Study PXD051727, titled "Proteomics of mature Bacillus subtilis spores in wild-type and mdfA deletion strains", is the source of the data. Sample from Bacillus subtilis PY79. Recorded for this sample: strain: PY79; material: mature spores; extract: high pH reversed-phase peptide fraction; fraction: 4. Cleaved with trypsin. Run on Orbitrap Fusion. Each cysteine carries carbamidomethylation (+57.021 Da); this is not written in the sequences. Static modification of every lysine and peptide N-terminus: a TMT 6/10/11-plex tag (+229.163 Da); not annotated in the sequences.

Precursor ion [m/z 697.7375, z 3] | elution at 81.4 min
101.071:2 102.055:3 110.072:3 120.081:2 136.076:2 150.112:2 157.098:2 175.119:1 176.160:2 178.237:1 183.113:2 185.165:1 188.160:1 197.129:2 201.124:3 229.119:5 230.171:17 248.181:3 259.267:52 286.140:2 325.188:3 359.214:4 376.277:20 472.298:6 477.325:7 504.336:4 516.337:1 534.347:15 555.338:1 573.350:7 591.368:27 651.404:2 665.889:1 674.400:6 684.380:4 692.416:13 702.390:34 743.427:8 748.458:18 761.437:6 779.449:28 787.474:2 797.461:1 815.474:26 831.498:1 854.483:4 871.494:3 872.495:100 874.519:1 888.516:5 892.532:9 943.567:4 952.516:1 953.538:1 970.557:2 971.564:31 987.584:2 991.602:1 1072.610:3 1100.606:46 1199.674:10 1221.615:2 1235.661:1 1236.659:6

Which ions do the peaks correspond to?
imm. E: 102.06
internal-GV: 157.10
internal-IS-18: 183.11
internal-IS: 201.12
internal-VE: 229.12
whole tag: 230.17
internal-GVE: 286.14
b1: 359.21
y1: 376.28
b2: 472.30
y2: 477.33
y3-18: 516.34
y3: 534.35
b3-18: 555.34
b3: 573.35
y4: 591.37
y5-18: 674.40
b4-18: 684.38
y5: 692.42
b4: 702.39
y6-18: 761.44
y6: 779.45
a5: 787.47
b5-18: 797.46
b5: 815.47
b6-18: 854.48
b6: 872.50
y7-18: 874.52
y7: 892.53
a7: 943.57
b7: 971.56
y8: 991.60
a8: 1072.61
b8: 1100.61
b9: 1199.67

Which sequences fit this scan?
ELTELGVEVISTGGTK (confident, 99%)

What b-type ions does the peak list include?
b1, b2, b3, b4, b5, b6, b7, b8 and b9.

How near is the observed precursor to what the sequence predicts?
The mass error is +1.4 ppm, as the calculated m/z is 697.7365.

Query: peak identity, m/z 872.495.
The ion observed at m/z 872.495 is b6. It represents the first 6 residues (ELTELG), charge 1+.